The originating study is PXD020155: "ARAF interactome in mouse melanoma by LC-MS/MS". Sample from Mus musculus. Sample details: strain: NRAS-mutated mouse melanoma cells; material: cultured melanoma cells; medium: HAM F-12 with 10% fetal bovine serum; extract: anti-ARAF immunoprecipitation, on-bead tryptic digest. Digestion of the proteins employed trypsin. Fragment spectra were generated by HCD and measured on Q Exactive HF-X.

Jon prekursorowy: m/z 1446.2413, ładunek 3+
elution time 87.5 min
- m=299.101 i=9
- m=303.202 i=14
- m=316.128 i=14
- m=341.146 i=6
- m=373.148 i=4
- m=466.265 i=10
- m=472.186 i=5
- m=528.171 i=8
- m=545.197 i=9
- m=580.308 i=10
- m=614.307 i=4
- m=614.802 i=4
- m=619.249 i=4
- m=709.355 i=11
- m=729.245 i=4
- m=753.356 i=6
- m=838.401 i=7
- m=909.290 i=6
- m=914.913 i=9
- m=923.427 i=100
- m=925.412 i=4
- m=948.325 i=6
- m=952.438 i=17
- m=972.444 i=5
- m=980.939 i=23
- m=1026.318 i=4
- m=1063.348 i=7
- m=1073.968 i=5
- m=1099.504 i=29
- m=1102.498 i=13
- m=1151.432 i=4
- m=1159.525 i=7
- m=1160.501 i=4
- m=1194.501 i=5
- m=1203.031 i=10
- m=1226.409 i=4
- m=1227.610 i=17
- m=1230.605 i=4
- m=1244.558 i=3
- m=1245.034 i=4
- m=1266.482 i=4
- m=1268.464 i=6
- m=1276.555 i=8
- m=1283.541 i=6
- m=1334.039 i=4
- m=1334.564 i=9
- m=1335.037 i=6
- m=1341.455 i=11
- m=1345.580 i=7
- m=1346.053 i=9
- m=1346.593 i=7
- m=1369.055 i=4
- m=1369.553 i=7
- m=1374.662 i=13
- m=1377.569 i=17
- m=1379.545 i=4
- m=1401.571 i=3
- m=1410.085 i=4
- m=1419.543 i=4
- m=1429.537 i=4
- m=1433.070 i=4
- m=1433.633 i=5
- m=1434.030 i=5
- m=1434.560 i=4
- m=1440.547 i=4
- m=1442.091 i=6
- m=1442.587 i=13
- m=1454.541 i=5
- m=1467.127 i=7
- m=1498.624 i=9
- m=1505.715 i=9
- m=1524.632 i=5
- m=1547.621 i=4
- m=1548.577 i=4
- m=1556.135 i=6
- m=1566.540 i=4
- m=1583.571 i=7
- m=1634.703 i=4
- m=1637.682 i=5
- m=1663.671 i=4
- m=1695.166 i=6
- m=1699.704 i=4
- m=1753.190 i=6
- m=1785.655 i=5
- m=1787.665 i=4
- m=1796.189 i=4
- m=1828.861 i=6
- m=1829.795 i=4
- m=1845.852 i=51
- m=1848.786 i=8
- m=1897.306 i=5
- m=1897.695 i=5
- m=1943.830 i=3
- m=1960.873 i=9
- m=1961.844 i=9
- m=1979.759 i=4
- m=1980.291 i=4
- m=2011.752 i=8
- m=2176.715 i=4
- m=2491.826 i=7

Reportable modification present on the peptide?
Yes. The peptide carries the following: oxidation on M17.

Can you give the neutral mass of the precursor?
The calculation (m/z − 1.00728) × 3 returns 4335.702 Da.

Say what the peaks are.
y3 (303.202); b2 (316.128); internal-PNE (341.146); b3 (373.148); y4 (466.265); internal-PNEM (472.186); b5 (545.197); y5 (580.308); y10 2+ (614.307); internal-PNEMF (619.249); y6 (709.355); b7-NH3 (729.245); y12 2+ (753.356); y7 (838.401); y15-NH3 2+ (914.913); y15 2+ (923.427); b9 (948.325); y8 (952.438); y16-NH3 2+ (972.444); y16 2+ (980.939); b10 (1063.348); y17 2+ (1073.968); y9 (1099.504); y18 2+ (1102.498); y19 2+ (1159.525); y20-NH3 2+ (1194.501); y20 2+ (1203.031); b11 (1226.409); y10 (1227.610); y21 2+ (1276.555); y22 2+ (1334.039); b12 (1341.455); y23-CH4SO 2+ (1345.580); y23-NH3 2+ (1369.055); y23-NH3 2+ M+1 (1369.553); y11 (1374.662); y23 2+ (1377.569); y24-H2O 2+ (1433.070); parent-NH3 3+ (1440.547); y24 2+ (1442.091); y24 2+ M+1 (1442.587); b13 (1454.541); y25 2+ (1498.624); y12 (1505.715); y26-NH3 2+ (1547.621); y26 2+ (1556.135); b14-NH3 (1566.540); b14 (1583.571); y27 2+ (1637.682); y28 2+ (1695.166); b16 (1785.655); y15 (1845.852); y16-NH3 (1943.830); y16 (1960.873); b22 (2491.826)

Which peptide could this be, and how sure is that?
WEGGDSNSDDYDLESDM[+15.9949]SNGWDPNEMFKFNEENYGVK
Match confidence: confident